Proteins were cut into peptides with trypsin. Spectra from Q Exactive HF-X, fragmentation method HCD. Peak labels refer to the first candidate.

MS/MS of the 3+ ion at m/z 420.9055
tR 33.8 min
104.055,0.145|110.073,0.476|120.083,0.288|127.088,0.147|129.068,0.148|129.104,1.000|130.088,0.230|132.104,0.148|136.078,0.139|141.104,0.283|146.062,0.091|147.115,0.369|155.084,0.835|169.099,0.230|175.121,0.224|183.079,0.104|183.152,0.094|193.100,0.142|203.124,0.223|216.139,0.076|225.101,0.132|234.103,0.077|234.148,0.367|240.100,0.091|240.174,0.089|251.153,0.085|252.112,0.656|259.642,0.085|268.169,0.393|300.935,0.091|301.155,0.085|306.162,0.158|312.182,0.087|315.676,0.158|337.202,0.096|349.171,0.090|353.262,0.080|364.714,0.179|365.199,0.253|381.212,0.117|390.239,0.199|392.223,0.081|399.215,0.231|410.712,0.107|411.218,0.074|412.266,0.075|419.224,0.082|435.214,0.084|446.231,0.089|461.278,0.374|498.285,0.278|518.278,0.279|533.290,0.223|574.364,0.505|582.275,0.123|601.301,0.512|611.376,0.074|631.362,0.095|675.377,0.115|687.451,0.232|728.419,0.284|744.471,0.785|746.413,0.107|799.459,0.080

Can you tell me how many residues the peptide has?
12 amino acid residues.

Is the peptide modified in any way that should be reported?
No, there is none to report.

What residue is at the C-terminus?
The residue is lysine (K).

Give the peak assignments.
110.073 = Imm-H, 120.083 = Imm-F, 129.104 = y(1)-H2O, 130.088 = y(1)-NH3, 147.115 = y(1), 234.103 = b(3)-H2O, 252.112 = b(3), 259.642 = y(4)²⁺, 315.676 = b(7)²⁺, 337.202 = a(4), 364.714 = y(6)²⁺, 365.199 = b(4), 518.278 = y(4), 533.290 = b(6), 631.362 = y(5), 728.419 = y(6), 799.459 = y(7)

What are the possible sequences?
GGHIPAPIHSFK (firm)